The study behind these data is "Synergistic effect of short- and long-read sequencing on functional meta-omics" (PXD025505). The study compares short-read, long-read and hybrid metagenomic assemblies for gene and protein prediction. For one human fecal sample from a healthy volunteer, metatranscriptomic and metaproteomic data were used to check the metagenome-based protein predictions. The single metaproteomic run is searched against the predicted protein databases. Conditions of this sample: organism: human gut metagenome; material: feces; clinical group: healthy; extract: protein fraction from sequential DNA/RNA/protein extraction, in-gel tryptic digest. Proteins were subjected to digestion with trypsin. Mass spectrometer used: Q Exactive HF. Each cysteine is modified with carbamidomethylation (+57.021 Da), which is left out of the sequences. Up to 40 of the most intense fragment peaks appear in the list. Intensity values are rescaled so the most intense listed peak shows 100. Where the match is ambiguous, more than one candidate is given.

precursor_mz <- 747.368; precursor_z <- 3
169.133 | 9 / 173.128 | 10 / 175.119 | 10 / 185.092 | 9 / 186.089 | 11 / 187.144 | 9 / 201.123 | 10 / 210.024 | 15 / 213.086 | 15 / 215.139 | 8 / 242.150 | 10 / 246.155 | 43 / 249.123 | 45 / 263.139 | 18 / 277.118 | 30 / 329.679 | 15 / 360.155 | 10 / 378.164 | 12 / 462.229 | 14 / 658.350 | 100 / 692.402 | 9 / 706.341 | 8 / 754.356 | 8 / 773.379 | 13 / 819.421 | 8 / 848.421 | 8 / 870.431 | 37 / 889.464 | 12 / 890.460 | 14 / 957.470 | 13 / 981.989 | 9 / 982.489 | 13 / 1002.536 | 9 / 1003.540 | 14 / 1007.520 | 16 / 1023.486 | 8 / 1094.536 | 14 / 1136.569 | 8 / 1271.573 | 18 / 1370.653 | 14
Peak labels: 173.128 internal VT-CO | 175.119 y1 | 185.092 internal SP | 187.144 internal TL-CO | 201.123 internal VT | 213.086 internal PD | 215.139 internal TL | 246.155 y2 | 249.123 a2 | 277.118 b2 | 329.679 y6^2 | 360.155 b3-H2O | 378.164 b3 | 462.229 y4 | 658.350 y6 | 754.356 y14^2 | 773.379 y7 | 870.431 b7 | 957.470 y9 | 982.489 y18^2 | 1136.569 b10-H2O | 1271.573 y12 | 1370.653 b12
Peptide: FETLQ[Deamidated]LHVGQESPDPVTDAR (0.50); FETLQLHVGQESPDPVTDAR via the M+1 peak (0.50)